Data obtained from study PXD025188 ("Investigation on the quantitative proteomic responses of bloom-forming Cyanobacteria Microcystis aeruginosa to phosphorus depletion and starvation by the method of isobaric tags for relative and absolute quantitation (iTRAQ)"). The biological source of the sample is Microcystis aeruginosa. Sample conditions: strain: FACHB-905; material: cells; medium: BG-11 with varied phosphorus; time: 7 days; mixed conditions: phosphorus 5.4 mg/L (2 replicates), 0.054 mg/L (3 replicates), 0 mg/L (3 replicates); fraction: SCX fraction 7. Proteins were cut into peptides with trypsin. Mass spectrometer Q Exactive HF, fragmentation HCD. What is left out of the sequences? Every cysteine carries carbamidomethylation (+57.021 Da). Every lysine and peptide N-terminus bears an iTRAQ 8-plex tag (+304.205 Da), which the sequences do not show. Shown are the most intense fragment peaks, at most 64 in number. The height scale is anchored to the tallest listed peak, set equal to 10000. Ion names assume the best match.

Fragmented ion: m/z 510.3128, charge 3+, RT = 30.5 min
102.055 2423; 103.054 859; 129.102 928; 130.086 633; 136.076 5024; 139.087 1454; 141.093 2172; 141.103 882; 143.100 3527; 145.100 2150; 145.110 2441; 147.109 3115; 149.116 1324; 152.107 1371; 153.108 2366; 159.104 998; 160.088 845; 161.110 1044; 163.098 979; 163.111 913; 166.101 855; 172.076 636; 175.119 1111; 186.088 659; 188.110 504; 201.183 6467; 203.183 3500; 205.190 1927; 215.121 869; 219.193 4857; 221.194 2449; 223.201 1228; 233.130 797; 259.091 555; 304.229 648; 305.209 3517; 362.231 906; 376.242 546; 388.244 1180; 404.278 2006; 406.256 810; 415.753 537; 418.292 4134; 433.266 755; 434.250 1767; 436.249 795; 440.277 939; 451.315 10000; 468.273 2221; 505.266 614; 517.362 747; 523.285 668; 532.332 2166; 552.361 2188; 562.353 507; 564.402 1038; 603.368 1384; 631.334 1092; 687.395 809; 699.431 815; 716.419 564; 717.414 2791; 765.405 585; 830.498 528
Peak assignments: y1 = 451.32; b1 = 418.29; whole tag = 305.21; b4 = 717.41; y2 = 552.36; b2 = 532.33; b3 = 603.37; y3 = 699.43; b5 = 830.50
Possible sequences:
- LNANLFTK (prob. 0.99)
Chemical formula: C56[13C]14H117N17[15N]2O18
Theoretical neutral mass: 1527.9234 Da
Matched intensity: 25%
Bonds covered: 7 of 7
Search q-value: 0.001
Residues whose order the peaks leave open: none